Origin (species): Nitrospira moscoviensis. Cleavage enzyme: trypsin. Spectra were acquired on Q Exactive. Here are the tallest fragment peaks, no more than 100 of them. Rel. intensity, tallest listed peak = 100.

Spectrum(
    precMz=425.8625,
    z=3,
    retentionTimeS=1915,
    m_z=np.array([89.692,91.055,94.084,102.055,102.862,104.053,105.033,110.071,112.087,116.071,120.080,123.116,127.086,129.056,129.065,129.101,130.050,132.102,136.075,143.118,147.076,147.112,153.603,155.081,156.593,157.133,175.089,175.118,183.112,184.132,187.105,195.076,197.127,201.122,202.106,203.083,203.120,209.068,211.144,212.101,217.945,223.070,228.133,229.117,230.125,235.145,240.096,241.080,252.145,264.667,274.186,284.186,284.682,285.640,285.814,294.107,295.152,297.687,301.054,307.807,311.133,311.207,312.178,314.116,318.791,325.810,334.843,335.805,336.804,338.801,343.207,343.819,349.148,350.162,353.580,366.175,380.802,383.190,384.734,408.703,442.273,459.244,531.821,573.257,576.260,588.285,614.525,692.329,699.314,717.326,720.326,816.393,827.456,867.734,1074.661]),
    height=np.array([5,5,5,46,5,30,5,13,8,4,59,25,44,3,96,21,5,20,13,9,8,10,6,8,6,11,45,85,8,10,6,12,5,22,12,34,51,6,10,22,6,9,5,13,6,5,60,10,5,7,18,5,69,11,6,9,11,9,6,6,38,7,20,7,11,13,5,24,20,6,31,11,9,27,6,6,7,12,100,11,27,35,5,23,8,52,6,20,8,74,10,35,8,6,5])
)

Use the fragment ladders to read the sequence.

The precursor at m/z 425.8625, charge 3+, has a neutral mass of 1274.566 Da.

Series: y; read from: C-terminus; start: water plus a proton (19.018):
y1 175.118: +156.100 = R
y2 312.178: +137.060 = H
y3 459.244: +147.066 = F
y4 588.285: +129.041 = E
y5 717.326: +129.041 = E
y6 816.393: +99.067 = V
Taking the last y ion from MH+ leaves 459.18 = an open gap

These singly charged ions give only part of the sequence: {459.18}VEEFHR.

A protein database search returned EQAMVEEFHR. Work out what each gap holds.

EQAM accounts for the 459.18 gap (calc. 459.179).
The peptide's calculated mass is 1274.571 Da.

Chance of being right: 99%
Identified fragments: y1 +R (175.118); y2 +H (312.178); y2^2+ (156.593); y3 +F (459.244); y3^2+ (230.125); y4 +E (588.285); y5 +E (717.326); y6 +V (816.393); y6^2+ (408.703); y2-NH3 (295.152); y4-H2O^2+ (285.640); y5-H2O (699.314); y5-H2O^2+ (350.162); b2-H2O (240.096); b2-NH3 (241.080); b3-H2O (311.133); a1 (102.055); Imm-M (104.053); Imm-H (110.071); Imm-R-NH3 (112.087); Imm-F (120.080)